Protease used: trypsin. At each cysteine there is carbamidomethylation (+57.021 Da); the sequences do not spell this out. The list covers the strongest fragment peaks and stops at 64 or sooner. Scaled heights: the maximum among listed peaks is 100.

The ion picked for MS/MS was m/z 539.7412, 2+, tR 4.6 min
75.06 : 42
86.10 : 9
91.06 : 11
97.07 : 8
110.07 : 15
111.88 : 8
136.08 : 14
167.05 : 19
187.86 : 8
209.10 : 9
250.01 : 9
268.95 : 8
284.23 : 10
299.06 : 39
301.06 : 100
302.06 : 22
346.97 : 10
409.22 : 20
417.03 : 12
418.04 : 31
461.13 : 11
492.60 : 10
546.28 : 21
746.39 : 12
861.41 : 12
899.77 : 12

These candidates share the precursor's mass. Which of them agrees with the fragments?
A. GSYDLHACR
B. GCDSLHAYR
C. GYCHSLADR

B, peptide GCDSLHAYR. Totals of matched b and y ions: 0 for A, 4 for B and 0 for C.

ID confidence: high
What each peak is: 409.22 (y(3)); 546.28 (y(4)); 746.39 (y(6)); 861.41 (y(7)); 86.10 (imm(L/I)); 110.07 (imm(H)); 136.08 (imm(Y))